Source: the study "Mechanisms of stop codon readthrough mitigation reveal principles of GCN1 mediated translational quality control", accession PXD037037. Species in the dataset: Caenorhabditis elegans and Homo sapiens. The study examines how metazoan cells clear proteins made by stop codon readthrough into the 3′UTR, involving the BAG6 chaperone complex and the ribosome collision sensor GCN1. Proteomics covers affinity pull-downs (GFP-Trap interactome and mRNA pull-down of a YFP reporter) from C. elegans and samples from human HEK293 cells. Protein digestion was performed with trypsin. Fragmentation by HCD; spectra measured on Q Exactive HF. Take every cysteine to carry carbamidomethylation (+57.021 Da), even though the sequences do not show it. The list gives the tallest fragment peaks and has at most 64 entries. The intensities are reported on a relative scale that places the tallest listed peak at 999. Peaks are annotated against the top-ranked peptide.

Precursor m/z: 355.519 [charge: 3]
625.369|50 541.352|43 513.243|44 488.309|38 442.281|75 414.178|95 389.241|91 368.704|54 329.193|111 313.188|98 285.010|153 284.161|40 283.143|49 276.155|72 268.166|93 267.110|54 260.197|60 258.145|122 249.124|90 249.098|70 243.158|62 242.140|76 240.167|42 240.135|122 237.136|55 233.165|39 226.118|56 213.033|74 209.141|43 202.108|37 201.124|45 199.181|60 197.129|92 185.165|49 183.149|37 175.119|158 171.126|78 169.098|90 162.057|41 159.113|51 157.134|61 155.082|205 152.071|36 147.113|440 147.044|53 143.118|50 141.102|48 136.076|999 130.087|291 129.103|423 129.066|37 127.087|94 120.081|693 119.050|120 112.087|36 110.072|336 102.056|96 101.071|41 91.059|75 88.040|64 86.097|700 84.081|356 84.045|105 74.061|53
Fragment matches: y_1 +K = 147.113 | y_1 2+ = 74.061 | y_2 +E = 276.155 | y_3 +I = 389.241 | y_4 +V = 488.309 | y_5 +H = 625.369 | y_5 2+ = 313.188 | y_1-H2O = 129.103 | y_1-NH3 = 130.087 | y_2-H2O = 258.145 | y_6-H2O 2+ = 368.704 | a_2 = 283.143 | int. HV-CO = 209.141 | int. HV = 237.136 | int. EH-H2O = 249.098 | int. EH = 267.110 | int. FEH = 414.178 | int. FEHV = 513.243 | imm E-H2O = 84.045 | imm K-NH3 = 84.081 | imm L/I = 86.097 | imm E = 102.056 | imm H = 110.072 | imm F = 120.081 | imm Y = 136.076
Possible sequences:
1. YFEHVIEK - very strong, 99%
Calculated monoisotopic mass: 1063.5338 Da
Explained intensity: 66%
Backbone bonds with an ion: 5 of 7
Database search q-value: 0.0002
Protein match: Tat-binding homolog 7 (lex-1, P54816)
Position in protein: 862-869